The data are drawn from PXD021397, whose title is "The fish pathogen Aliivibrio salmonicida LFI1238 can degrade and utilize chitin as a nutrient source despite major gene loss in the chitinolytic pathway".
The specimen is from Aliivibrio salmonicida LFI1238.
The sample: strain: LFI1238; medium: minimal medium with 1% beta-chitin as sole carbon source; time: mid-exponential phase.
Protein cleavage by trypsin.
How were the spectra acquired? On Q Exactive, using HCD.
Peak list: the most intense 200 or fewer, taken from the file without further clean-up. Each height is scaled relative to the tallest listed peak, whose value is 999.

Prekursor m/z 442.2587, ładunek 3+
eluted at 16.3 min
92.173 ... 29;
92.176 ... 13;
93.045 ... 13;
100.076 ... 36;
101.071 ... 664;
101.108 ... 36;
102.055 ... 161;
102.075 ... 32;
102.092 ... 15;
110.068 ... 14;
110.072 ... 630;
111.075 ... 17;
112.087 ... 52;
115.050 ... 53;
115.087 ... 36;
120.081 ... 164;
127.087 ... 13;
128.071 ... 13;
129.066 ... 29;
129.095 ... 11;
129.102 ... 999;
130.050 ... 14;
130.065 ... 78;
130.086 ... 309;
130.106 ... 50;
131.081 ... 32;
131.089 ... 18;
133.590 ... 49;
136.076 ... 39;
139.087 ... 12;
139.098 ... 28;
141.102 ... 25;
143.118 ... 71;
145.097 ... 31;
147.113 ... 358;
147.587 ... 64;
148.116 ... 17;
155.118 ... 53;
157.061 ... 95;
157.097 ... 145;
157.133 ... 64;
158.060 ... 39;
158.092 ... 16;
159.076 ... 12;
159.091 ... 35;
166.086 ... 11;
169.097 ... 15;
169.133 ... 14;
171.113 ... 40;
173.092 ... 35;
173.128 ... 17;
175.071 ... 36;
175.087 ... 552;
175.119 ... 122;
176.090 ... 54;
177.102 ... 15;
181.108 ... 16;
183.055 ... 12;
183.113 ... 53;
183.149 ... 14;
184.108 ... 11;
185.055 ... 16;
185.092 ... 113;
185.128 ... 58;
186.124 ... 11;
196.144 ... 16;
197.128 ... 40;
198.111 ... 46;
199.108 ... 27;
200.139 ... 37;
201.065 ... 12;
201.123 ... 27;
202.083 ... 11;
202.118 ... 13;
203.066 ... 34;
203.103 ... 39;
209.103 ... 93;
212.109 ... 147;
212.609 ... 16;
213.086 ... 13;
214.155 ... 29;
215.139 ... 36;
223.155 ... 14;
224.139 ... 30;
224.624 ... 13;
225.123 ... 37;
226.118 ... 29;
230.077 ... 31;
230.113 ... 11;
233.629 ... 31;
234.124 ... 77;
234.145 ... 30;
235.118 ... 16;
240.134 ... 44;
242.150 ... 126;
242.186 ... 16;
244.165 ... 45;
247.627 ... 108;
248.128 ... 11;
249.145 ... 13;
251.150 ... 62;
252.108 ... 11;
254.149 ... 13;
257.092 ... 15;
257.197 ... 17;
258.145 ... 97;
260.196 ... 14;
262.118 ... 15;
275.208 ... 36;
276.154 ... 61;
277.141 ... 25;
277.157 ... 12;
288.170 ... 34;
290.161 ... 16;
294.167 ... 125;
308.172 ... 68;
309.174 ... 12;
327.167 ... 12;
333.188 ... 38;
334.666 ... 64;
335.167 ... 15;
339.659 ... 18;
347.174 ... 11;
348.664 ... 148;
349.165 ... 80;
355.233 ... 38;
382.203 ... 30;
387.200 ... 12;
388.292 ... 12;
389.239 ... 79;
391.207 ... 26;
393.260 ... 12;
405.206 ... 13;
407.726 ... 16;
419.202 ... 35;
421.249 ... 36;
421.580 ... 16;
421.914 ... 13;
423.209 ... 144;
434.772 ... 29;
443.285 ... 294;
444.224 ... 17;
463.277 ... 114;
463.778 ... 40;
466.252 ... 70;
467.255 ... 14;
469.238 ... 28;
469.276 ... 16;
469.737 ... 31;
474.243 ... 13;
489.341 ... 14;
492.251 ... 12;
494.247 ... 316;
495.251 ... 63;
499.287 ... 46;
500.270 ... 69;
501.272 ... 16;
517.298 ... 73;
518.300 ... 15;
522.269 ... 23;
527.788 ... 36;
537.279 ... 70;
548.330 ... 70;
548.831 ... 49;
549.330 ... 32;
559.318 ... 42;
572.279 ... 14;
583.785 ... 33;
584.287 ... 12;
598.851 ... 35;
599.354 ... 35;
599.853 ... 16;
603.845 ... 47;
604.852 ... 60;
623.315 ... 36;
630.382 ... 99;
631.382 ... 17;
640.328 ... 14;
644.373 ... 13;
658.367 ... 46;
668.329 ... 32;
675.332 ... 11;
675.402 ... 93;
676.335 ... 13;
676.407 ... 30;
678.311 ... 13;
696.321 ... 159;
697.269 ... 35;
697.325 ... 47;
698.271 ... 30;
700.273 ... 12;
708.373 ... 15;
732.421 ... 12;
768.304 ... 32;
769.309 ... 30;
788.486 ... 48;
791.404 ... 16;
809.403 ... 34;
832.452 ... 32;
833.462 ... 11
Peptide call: (cam)-ATGLHLGETLKK
Estimated confidence: high
PTMs: carbamidomethylation on the N-terminus; Chemical formula: C58H101N17O18; Theoretical neutral mass: 1323.7510 Da; Bond coverage: 9 of 11; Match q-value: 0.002; Protein match: Succinate dehydrogenase flavoprotein subunit (sdhA, B6EHV2); Location: 415-426; Protein's organism: Aliivibrio salmonicida; Order not fixed by the main ion series: G3-L4, G7-E8
Fragment matches:
y1: 147.11
y2: 275.21
y3: 388.29
y4: 489.34
y6: 675.40
y7: 788.49
y8^2+: 463.28
y10^2+: 548.33
y11^2+: 598.85
b1: 129.07
b2: 230.11
b5: 537.28
b9^2+: 469.24
y1-H2O: 129.10
y1-NH3: 130.09
y2-H2O: 257.20
a1: 101.07
a2: 202.12
internal GLH: 308.17
immonium K: 101.11
immonium E: 102.06
immonium H: 110.07
a1 isotope: 102.08
immonium H isotope: 111.08
y1-NH3 isotope: 131.09
y1 isotope: 148.12
internal GLH isotope: 309.17
y8^2+ isotope: 463.78
b9^2+ isotope: 469.74
y10^2+ isotope: 548.83
y10^2+ 2nd isotope: 549.33
y11^2+ isotope: 599.35
y11^2+ 2nd isotope: 599.85
y6 isotope: 676.41